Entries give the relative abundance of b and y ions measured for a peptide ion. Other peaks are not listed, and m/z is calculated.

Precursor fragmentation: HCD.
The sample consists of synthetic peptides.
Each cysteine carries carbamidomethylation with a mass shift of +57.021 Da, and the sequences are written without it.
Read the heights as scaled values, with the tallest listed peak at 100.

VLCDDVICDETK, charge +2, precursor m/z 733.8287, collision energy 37
#1 147.113=15% (y1)
#2 213.160=32% (b2)
#3 248.160=33% (y2)
#4 373.190=9% (b3)
#5 377.203=17% (y3)
#6 488.217=5% (b4)
#7 492.230=35% (y4)
#8 603.244=18% (b5)
#9 652.261=100% (y5)
#10 765.345=72% (y6)
#11 864.413=24% (y7)
#12 979.440=26% (y8)
#13 1094.467=31% (y9)
#14 1254.498=26% (y10)
#15 1367.582=2% (y11)

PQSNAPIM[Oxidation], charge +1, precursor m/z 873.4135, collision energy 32
#1 166.053=17% (y1)
#2 226.119=32% (b2)
#3 279.137=9% (y2)
#4 313.151=14% (b3)
#5 376.190=100% (y3)
#6 427.194=18% (b4)
#7 447.227=24% (y4)
#8 498.231=54% (b5)
#9 595.283=7% (b6)
#10 648.302=3% (y6)
#11 708.367=6% (b7)

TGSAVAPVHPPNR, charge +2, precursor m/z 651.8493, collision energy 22
#1 317.146=12% (b4)
#2 386.215=4% (y3)
#3 408.727=8% (y7²⁺)
#4 416.214=24% (b5)
#5 444.246=20% (y8²⁺)
#6 483.267=64% (y4)
#7 487.251=28% (b6)
#8 493.780=8% (y9²⁺)
#9 529.299=8% (y10²⁺)
#10 572.815=12% (y11²⁺)
#11 620.326=16% (y5)
#12 683.372=8% (b8)
#13 816.448=100% (y7)
#14 820.431=52% (b9)
#15 887.485=56% (y8)
#16 986.553=12% (y9)

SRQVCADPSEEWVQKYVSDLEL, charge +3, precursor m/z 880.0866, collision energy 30
#1 132.102=15% (y1)
#2 244.140=11% (b2)
#3 261.145=14% (y2)
#4 316.153=8% (b5²⁺)
#5 372.199=7% (b3)
#6 471.267=13% (b4)
#7 565.748=8% (b10²⁺)
#8 630.270=16% (b11²⁺)
#9 631.298=10% (b5)
#10 702.335=13% (b6)
#11 723.309=18% (b12²⁺)
#12 772.844=10% (b13²⁺)
#13 817.362=100% (b7)
#14 836.873=18% (b14²⁺)
#15 900.920=12% (b15²⁺)
#16 982.452=38% (b16²⁺)
#17 1031.986=30% (b17²⁺)
#18 1133.016=67% (b19²⁺)
#19 1134.031=51% (y19²⁺)
#20 1259.532=36% (b11)
#21 1544.680=17% (b13)

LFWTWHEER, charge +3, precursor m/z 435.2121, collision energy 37
#1 175.119=46% (y1)
#2 261.160=4% (b2)
#3 285.635=40% (y4²⁺)
#4 304.162=59% (y2)
#5 378.675=12% (y5²⁺)
#6 429.199=9% (y6²⁺)
#7 433.204=40% (y3)
#8 522.238=3% (y7²⁺)
#9 570.263=100% (y4)
#10 756.342=68% (y5)
#11 857.390=75% (y6)
#12 1043.469=7% (y7)